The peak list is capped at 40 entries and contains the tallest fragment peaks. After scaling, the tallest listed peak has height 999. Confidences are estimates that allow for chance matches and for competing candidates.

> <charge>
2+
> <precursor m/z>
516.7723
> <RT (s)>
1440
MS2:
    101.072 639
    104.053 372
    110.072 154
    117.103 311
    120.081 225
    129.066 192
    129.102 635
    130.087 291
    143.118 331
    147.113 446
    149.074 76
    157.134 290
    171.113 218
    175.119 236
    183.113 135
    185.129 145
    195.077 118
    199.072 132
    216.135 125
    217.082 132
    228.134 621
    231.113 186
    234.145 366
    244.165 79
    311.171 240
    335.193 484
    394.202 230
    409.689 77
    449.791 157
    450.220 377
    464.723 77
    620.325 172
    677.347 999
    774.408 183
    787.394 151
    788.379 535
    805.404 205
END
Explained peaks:
101.072 a(2)
129.066 b(2)
129.102 y(1)-H2O
130.087 y(1)-NH3
143.118 internal-AV-CO
147.113 y(1)
171.113 internal-AV
199.072 internal-DT-H2O
216.135 y(2)-H2O
217.082 internal-DT
228.134 b(3)
234.145 y(2)
335.193 y(3)
394.202 y(8)-H2O^2+
450.220 y(4)
620.325 y(6)
677.347 y(7)
787.394 y(8)-H2O
788.379 y(8)-NH3
805.404 y(8)
Likeliest peptide: GAVQGGLDTSK
Estimated confidence: 99%
Mods: none
Molecular formula: C42H73N13O17
Calculated monoisotopic mass: 1031.5247 Da
Intensity explained: 70%
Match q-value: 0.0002
Precursor neutral mass: 1031.530 Da
Order not fixed by the main ion series: G1-A2, G6-L7

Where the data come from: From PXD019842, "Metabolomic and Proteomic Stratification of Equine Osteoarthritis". The specimen is from Equus caballus. Recorded for this sample: material: synovial fluid; extract: ProteoMiner depleted. Digestion was done with trypsin. Instrument used: Q Exactive.